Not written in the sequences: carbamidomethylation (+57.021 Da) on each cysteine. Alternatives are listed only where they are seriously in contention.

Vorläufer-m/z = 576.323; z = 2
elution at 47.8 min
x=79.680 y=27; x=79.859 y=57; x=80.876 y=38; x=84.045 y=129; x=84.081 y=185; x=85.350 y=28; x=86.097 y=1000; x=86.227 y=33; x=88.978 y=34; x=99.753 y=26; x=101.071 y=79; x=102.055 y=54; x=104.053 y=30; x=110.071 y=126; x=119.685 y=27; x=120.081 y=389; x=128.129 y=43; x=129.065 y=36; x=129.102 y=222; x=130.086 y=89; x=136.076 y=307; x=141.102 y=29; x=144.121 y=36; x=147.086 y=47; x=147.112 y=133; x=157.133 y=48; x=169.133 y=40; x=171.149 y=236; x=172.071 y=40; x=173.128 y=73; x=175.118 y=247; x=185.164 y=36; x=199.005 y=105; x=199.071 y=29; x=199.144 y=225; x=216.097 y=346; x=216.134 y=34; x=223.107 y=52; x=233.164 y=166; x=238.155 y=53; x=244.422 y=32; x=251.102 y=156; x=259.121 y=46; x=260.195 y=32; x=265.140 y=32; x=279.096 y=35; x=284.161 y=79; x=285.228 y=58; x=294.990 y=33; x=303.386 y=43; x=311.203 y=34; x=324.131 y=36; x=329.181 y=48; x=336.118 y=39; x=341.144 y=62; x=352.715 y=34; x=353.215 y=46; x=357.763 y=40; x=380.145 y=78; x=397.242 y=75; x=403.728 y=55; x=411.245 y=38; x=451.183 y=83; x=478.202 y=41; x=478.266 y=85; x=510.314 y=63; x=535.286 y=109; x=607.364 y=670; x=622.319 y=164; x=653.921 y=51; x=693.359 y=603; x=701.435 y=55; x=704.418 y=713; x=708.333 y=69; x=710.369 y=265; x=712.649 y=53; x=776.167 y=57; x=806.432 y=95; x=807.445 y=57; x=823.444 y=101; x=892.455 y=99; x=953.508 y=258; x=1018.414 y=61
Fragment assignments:
y1: 147.112
y4: 478.266
y5: 535.286
y6: 622.319
y7: 693.359
y8: 806.432
y8²⁺: 403.728
y9: 953.508
b2: 199.144
y1-H2O: 129.102
y1-NH3: 130.086
a2: 171.149
int(ASG): 216.097
int(IASG): 329.181
imm(K-NH3): 84.081
imm(L/I): 86.097
imm(F): 120.081
imm(Y): 136.076
Top hit: VVFIASGPYAK (confidence 99%)
Modifications: none | Monoisotopic mass: 1150.6386 Da | Cleavages seen: 7 of 10 | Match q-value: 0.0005 | Residues the ladder does not order: P8-A10

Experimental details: Source organism: Schistosoma mansoni. Recorded for this sample: material: esophageal fragment of adult worm; time: adult, 45 days after mouse infection. The peptides come from proteins digested with trypsin. The instrument in this experiment was Q Exactive HF.